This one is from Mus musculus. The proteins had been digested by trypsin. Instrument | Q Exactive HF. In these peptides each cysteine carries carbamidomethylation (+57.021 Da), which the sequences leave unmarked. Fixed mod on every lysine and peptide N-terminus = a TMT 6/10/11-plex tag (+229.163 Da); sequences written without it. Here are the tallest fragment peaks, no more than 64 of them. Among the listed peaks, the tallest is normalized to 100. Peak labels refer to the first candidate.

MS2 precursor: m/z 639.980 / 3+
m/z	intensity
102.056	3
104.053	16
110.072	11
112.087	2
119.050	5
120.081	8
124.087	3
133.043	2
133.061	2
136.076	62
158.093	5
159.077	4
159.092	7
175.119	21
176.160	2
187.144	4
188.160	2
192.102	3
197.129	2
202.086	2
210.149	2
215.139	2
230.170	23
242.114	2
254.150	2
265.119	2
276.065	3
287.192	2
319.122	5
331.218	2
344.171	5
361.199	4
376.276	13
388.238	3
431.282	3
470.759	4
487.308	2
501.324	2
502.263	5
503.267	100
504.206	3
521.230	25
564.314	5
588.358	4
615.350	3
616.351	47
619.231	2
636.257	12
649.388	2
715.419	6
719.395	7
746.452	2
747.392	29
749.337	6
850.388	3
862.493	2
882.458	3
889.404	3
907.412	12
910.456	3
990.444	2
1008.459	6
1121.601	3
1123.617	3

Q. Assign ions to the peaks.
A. 175.119 y1 +R; 361.199 y2 +W; 521.230 y3 +C; 636.257 y4 +D; 749.337 y5 +L; 850.388 y6 +T; 907.412 y7 +G; 1008.459 y8 +T; 287.192 b1 +G; 388.238 b2 +T; 503.267 b3 +D; 616.351 b4 +I; 747.392 b5 +M; 910.456 b6 +Y; 158.093 y1-NH3; 344.171 y2-NH3; 504.206 y3-NH3; 619.231 y4-NH3; 889.404 y7-H2O; 990.444 y8-H2O; 588.358 a4; 719.395 a5; 882.458 a6; 159.077 TG internal; 187.144 TL-CO internal; 197.129 TL-H2O internal; 215.139 TL internal; 265.119 YT internal; 276.065 DC internal; 104.053 imm M; 112.087 imm R-NH3; 133.043 imm C(cam); 136.076 imm Y; 159.092 imm W; 230.170 intact tag

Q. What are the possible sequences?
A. GTDIMYTGTLDCWR, probable